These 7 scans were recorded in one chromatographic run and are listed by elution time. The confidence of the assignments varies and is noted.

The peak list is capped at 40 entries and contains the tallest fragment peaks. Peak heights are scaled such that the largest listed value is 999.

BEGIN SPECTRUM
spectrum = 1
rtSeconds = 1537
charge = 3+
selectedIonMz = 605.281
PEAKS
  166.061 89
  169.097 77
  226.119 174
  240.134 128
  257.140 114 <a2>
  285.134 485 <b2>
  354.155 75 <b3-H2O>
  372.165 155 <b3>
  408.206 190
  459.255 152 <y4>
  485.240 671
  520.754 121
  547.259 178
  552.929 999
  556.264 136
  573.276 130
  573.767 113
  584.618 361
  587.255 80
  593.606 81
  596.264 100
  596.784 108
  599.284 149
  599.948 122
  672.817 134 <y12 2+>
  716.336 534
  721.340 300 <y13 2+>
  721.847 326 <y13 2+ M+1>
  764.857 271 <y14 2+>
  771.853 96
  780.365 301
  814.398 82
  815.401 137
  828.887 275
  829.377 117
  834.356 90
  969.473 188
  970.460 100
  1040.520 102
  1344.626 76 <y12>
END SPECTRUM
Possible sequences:
1) FHSPPDKDEAETPSQK as its M+1 isotope (80%)
Precursor neutral mass: 1812.821 Da (M+1 peak)

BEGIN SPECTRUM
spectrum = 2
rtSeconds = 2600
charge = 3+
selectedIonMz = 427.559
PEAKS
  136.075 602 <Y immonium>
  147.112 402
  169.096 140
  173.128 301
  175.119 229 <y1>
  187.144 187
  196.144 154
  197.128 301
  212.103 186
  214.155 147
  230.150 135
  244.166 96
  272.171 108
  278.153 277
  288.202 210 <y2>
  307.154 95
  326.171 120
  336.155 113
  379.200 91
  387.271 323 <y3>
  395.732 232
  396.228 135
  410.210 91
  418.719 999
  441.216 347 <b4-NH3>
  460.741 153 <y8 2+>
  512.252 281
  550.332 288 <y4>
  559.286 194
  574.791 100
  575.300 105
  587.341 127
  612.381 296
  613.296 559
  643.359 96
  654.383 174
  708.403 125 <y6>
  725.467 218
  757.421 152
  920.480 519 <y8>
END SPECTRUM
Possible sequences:
1) MTKPDGTYVIR (99%)
Theoretical neutral mass: 1279.6595 Da | Explained intensity: 30% | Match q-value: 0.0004 | Precursor neutral mass: 1279.655 Da

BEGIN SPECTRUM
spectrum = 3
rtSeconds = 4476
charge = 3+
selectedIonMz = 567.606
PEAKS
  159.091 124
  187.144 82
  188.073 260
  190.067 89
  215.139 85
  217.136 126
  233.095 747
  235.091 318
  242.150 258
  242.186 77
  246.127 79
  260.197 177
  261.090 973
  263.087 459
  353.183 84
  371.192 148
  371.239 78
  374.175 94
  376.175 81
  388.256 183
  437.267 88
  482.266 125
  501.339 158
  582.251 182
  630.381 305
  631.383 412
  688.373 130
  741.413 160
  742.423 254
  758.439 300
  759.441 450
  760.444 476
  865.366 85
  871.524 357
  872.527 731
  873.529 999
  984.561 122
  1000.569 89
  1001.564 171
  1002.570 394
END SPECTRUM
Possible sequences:
1) TTGLMGLAVCDTPHER (30%)
2) HSVEEPGEFWGNIAK as its M+1 isotope (10%)
Precursor neutral mass: 1699.796 Da

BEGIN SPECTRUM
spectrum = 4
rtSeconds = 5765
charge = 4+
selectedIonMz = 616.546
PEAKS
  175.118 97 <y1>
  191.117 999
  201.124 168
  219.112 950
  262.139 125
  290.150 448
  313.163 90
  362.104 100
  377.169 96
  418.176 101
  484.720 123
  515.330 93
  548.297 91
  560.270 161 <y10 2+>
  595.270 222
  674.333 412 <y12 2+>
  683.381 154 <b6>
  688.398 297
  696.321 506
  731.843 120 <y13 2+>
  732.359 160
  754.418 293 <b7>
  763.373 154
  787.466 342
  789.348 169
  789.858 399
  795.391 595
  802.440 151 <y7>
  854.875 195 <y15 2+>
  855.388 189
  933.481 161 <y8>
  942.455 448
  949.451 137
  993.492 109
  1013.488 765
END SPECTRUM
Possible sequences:
1) LRDLQGAMDDLDADMKEAEAVR as its M+1 isotope (90%)
Theoretical neutral mass: 2461.1577 Da | Explained intensity: 18% | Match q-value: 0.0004 | Precursor neutral mass: 2462.155 Da (M+1 peak)

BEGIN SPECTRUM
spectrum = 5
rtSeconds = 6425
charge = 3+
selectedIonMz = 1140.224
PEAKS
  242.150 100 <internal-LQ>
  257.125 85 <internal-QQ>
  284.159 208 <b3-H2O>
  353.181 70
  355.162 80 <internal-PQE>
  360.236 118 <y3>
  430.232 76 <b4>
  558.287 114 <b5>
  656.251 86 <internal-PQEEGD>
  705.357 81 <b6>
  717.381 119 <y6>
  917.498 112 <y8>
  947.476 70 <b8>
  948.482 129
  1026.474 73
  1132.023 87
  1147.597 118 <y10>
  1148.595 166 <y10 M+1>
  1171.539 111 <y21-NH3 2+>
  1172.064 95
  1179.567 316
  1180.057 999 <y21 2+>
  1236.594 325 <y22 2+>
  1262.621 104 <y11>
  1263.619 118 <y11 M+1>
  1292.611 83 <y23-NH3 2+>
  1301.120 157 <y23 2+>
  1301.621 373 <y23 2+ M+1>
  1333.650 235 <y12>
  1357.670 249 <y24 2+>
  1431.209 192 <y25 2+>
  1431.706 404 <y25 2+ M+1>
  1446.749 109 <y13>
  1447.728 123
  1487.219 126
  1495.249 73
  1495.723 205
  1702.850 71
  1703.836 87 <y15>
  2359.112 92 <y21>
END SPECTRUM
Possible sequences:
1) STLQQFLELPQEEGDQ(+0.98)QIADTETVEEVKGR (30%)
2) STLQQFLELPQEEGDQQ(+0.98)IADTETVEEVKGR (25%)
3) STLQQFLELPQ(+0.98)EEGDQQIADTETVEEVKGR (25%)
Source protein: Condensin complex subunit 1 (Ncapd2, A0A9J7GFE8) | Protein positions: 489-518 | Protein's organism: Cricetulus griseus | Precursor neutral mass: 3417.650 Da

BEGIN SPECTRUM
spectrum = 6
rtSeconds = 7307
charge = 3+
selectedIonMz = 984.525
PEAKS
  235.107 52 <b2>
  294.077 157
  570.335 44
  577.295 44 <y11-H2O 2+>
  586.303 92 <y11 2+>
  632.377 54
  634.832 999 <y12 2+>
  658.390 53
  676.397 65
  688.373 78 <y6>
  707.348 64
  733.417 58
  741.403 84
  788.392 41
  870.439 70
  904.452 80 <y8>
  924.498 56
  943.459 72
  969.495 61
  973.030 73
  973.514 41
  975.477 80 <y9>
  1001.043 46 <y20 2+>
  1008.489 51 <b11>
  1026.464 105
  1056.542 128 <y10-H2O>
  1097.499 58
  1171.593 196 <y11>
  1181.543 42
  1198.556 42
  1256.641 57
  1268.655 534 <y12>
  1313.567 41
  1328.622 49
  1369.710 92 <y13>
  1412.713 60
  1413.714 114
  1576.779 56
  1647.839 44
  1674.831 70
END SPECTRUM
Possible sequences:
1) FSGSASTSLLGPPPGLLTPPVATDLSQNAR (90%)
Theoretical neutral mass: 2950.5400 Da | Explained intensity: 59% | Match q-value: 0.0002 | Precursor neutral mass: 2950.553 Da

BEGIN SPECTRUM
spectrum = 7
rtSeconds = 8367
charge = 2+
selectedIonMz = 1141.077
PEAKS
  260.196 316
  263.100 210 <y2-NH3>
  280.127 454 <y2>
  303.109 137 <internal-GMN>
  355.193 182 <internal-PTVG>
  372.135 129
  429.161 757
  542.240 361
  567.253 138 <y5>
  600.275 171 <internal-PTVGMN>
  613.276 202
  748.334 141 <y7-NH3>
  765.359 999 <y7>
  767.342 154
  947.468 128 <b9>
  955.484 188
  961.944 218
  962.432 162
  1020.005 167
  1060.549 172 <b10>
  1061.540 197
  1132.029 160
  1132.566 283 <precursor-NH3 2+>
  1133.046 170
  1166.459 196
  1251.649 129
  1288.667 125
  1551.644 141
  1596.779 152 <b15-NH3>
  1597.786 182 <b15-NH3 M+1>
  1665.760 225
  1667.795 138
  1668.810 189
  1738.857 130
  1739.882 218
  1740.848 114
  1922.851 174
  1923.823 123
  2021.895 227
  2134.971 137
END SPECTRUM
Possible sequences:
1) LLDFGSLSNLQVTQPTVGMNF (90%)
Theoretical neutral mass: 2280.1460 Da | Explained intensity: 38% | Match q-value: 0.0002 | Precursor neutral mass: 2280.139 Da

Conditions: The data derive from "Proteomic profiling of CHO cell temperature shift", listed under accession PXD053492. Organism of origin: Cricetulus griseus. The study asks how lowering culture temperature changes the proteome of a monoclonal antibody-producing CHO-K1 cell line. Shake-flask cultures were grown at 37 °C, and after 48 h some flasks were shifted to 31 °C while the others stayed at 37 °C. Cells were sampled for label-free LC-MS/MS proteomics. Recorded for this sample: strain: CHO-K1 (monoclonal antibody producing); material: cells; medium: SFM-II; treatment: 37 °C (no shift). Protease used: trypsin. Instrument = Orbitrap Eclipse; fragmentation = HCD.